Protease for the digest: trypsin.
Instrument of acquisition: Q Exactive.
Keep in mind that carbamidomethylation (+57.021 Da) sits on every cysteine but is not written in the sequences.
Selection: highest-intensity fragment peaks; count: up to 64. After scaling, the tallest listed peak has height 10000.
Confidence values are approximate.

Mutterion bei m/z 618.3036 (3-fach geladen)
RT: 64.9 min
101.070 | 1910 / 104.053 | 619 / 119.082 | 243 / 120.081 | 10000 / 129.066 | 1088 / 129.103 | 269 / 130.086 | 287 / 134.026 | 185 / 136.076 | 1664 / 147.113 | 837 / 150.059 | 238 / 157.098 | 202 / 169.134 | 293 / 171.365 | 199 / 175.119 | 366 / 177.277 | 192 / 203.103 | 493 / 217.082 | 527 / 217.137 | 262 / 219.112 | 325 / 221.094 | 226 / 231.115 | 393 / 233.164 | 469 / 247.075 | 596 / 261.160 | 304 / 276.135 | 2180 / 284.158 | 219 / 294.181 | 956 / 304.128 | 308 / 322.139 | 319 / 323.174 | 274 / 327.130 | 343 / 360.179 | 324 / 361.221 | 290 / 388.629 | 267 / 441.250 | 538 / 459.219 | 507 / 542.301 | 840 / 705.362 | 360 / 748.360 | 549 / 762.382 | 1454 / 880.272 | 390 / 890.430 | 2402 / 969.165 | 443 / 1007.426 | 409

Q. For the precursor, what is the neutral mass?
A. In daltons, 1851.889, from (m/z − 1.00728) × 3.

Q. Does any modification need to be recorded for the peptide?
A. No reportable modification.

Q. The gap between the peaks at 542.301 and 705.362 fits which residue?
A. The distance between the peaks is 163.061, which fits the residue mass of tyrosine (Y), 163.063.

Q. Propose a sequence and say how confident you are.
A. GAFIMDTQVGAGYTFFK
Chance of being right: 99%

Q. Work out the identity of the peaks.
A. 147.113 y1, 294.181 y2, 441.250 y3, 542.301 y4, 705.362 y5, 762.382 y6, 890.430 y8, 129.066 b2, 276.135 b3, 129.103 y1-18, 130.086 y1-17, 101.070 a2, 157.098 internal VG, 217.082 internal DT, 219.112 internal AF, 221.094 internal GY, 233.164 internal FI-28, 247.075 internal MD, 261.160 internal FI, 304.128 internal GYT-18, 322.139 internal GYT, 104.053 immonium M, 120.081 immonium F, 136.076 immonium Y

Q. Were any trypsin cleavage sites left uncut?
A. Missed cleavages: none.